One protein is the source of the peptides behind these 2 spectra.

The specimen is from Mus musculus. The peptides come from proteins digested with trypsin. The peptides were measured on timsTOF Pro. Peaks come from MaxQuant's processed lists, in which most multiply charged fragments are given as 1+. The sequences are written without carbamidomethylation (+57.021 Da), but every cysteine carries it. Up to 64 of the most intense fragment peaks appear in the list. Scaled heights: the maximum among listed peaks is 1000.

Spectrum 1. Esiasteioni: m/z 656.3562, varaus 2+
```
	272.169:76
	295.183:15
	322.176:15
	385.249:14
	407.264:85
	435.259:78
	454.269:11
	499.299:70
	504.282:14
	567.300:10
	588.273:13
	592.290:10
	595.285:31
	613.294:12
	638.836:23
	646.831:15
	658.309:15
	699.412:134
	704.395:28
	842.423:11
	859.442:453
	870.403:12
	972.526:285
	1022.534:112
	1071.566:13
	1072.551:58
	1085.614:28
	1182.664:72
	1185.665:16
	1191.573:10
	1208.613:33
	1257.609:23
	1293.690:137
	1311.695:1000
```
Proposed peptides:
- EPIICK[+72.0211]NIPR - 90%
Labelled peaks: p = 1311.70, y6 = 859.44, y7 = 972.53, y5 = 699.41, b8-H2O = 1022.53, b4-H2O = 435.26, y2 = 272.17, y9 = 1182.66, y4 = 499.30, b5-H2O = 595.29, y8 = 1085.61, b3-H2O = 322.18, y3 = 385.25, b5 = 613.29, y6-NH3 = 842.42

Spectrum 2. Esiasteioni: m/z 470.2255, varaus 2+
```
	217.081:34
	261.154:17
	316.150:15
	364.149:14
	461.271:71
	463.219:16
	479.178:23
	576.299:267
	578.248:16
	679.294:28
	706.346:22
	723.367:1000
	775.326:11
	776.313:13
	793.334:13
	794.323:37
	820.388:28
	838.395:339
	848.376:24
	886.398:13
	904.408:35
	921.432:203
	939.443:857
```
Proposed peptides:
- TDFDK[+72.0211]NK - 90%
Labelled peaks: y5 = 723.37, p = 939.44, y6 = 838.40, y4 = 576.30, y3 = 461.27, b2 = 217.08, y6-H2O = 820.39, b5 = 679.29, b4 = 479.18, y5-NH3 = 706.35, y2 = 261.15, int(FDK[+72.0211]) = 463.22, int(DFDK[+72.0211]) = 578.25, int(DK[+72.0211]) = 316.15, b3 = 364.15, b6-NH3 = 776.31, b6 = 793.33, b6-H2O = 775.33

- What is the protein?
  Isocitrate dehydrogenase [NADP], mitochondrial (Idh2, P54071).

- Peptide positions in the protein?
  EPIICKNIPR (150-159), TDFDKNK (276-282).

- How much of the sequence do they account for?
  Together they cover 17 out of 452 residues (4%).